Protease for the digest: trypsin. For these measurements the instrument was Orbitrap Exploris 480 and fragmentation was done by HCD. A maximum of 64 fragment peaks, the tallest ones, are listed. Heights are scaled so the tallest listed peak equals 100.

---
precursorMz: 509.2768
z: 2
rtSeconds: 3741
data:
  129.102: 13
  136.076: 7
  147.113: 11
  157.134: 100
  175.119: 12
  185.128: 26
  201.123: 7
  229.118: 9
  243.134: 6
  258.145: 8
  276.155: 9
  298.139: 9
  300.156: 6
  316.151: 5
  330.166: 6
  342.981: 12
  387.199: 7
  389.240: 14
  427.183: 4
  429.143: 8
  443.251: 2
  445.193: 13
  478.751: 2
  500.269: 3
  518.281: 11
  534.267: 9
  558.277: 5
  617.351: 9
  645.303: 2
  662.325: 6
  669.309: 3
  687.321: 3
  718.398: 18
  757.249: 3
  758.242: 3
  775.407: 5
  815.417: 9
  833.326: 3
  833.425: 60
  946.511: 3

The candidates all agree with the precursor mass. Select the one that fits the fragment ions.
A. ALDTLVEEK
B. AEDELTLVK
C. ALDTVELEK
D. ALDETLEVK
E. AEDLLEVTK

Candidate C.

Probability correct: 99%
Fragment assignments:
| m/z | ion |
|---|---|
| 129.102 | y1-H2O |
| 147.113 | y1 |
| 157.134 | a2 |
| 185.128 | b2 |
| 201.123 | int. TV |
| 229.118 | int. LD |
| 243.134 | int. EL |
| 258.145 | y2-H2O |
| 276.155 | y2 |
| 298.139 | int. DTV-H2O |
| 300.156 | b3 |
| 316.151 | int. DTV |
| 330.166 | int. LDT |
| 389.240 | y3 |
| 443.251 | int. TVEL |
| 445.193 | int. DTVE |
| 500.269 | b5 |
| 518.281 | y4 |
| 617.351 | y5 |
| 718.398 | y6 |
| 815.417 | y7-H2O |
| 833.425 | y7 |
| 946.511 | y8 |